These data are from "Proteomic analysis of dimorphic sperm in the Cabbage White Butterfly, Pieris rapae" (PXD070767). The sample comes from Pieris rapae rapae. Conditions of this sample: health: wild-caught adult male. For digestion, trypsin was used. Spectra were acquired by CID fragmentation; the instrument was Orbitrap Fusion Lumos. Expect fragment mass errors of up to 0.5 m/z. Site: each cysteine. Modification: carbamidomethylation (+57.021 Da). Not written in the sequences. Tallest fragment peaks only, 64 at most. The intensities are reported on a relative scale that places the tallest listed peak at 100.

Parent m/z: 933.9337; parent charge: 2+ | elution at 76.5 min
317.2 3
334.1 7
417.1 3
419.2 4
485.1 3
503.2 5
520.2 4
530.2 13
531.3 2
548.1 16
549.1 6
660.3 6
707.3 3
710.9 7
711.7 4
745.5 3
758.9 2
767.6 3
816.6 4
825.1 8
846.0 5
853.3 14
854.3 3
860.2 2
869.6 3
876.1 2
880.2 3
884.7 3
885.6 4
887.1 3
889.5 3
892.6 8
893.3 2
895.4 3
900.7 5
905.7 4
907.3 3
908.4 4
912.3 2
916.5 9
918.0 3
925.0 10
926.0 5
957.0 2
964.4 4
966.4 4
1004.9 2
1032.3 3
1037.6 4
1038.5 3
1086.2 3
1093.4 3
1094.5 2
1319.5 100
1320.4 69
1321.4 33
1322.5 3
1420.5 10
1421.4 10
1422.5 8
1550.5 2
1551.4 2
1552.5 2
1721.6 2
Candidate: FADLTPEEQEQMMGLK 99%
PTMs: none
Calculated mass: 1865.8539 Da
Explained intensity: 57%
Measured neutral mass: 1865.853 Da
Ion assignments:
- y3+, 317.2
- y6+, 707.3
- y8+, 964.4
- y9+, 1093.4
- y11+, 1319.5
- y11++, 660.3
- y12+, 1420.5
- b3+, 334.1
- b5+, 548.1
- b13+, 1550.5
- b5-H2O+, 530.2
- a4+, 419.2
- a5+, 520.2
- prec-H2O++, 925.0
- b5-H2O+ iso1, 531.3
- b5+ iso1, 549.1
- y9+ iso1, 1094.5
- y11+ iso1, 1320.4
- y12+ iso1, 1421.4
- b13+ iso1, 1551.4